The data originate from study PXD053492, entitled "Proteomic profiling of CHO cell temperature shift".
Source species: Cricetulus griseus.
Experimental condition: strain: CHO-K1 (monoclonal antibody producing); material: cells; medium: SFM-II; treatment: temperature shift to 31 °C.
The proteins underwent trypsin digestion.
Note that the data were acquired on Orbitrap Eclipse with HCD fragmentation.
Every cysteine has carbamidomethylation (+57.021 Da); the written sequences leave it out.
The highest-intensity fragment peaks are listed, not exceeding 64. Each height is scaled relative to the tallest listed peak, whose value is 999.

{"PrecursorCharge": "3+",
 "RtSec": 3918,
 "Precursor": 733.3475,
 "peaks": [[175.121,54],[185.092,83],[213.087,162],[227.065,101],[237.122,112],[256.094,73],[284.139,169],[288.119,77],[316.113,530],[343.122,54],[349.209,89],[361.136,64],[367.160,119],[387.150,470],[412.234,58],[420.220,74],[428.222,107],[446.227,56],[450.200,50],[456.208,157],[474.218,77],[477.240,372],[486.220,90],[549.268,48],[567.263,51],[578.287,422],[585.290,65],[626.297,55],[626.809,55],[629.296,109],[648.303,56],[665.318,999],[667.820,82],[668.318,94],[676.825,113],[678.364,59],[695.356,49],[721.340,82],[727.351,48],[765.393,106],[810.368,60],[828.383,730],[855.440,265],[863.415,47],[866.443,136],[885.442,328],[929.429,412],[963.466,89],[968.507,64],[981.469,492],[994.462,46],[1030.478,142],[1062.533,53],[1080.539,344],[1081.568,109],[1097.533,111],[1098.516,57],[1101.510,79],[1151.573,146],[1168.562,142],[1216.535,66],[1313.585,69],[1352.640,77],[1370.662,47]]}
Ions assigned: 175.121 (y1), 420.220 (y4), 477.240 (y5), 578.287 (y6), 665.318 (y7), 828.383 (y8), 929.429 (y9), 1030.478 (y10), 1101.510 (y11), 1216.535 (y12), 1313.585 (y13), 361.136 (b4), 474.218 (b5), 885.442 (b8), 1097.533 (b10), 549.268 (b10 2+), 1168.562 (b11), 1370.662 (b13), 810.368 (y8-H2O), 256.094 (b3-H2O), 343.122 (b4-H2O), 456.208 (b5-H2O), 585.290 (b6-NH3), 626.297 (b12-H2O 2+), 1352.640 (b13-H2O), 676.825 (b13-H2O 2+), 446.227 (a5), 727.351 (parent-H2O 3+), 185.092 (int. PD-CO), 213.087 (int. PD), 284.139 (int. PW), 288.119 (int. DAT), 412.234 (int. KPW), 486.220 (int. PDATT)
Ranked matches: {"GSESLKPWPDATTYSTGSASR": "near certain, 99%"}
PTMs: none; Molecular formula: C94H144N26O35; Precursor error: -3.7 ppm; Taxon: Cricetulus griseus